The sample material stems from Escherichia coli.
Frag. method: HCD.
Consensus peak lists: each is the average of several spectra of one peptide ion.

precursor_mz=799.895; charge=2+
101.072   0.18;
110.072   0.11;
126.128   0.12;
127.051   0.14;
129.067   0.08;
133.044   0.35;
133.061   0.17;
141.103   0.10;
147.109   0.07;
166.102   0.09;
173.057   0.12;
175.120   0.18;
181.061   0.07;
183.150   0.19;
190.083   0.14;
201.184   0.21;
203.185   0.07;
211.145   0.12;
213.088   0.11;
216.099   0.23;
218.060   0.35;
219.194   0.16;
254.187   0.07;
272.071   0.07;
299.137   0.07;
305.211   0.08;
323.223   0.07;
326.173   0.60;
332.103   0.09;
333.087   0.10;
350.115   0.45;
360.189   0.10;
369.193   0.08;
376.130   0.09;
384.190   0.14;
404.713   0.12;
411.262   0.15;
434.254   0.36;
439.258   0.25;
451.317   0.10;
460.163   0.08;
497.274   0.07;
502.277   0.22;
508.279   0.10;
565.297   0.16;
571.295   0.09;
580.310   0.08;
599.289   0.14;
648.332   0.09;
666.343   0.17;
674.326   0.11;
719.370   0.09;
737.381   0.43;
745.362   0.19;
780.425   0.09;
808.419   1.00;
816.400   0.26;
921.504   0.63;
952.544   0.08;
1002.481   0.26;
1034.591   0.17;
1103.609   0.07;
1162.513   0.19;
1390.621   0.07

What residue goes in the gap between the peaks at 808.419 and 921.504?
The step is 113.085; leucine or isoleucine (L/I) has residue mass 113.084 and matches it.

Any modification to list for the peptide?
Yep: an iTRAQ 8-plex tag on the N-terminus and carbamidomethylation on C10.

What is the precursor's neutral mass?
The m/z less the proton mass (1.00728), all multiplied by 2, is 1597.775 Da.

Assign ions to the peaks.
* 133.061 = y_1
* 190.083 = y_2
* 350.115 = y_3
* 434.254 = b_1
* 565.297 = b_2
* 666.343 = b_3
* 737.381 = b_4
* 808.419 = b_5
* 921.504 = b_6
* 1034.591 = b_7
* 173.057 = y_2-NH3
* 332.103 = y_3-H2O
* 333.087 = y_3-NH3
* 460.163 = y_4-H2O
* 648.332 = b_3-H2O
* 719.370 = b_4-H2O
* 1103.609 = b_8-H2O
* 780.425 = a_5
* 376.130 = SQC(+57.02) internal
* 101.072 = imm. Q
* 133.044 = imm. C(cam)
* 305.211 = cleaved tag

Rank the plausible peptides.
(+304.21)-EMTAAILSQC(+57.02)GN
Confidence: 99%

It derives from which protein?
UDP-N-acetylmuramoyl-tripeptide--D-alanyl-D-alanine ligase (murF, P11880), residues 116 to 127.

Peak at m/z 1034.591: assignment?
That peak, m/z 1034.591, is b_7: the first 7 residues (EMTAAIL), charge 1+.

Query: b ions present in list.
b1, b2, b3, b4, b5, b6 and b7.

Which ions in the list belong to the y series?
y1, y2 and y3.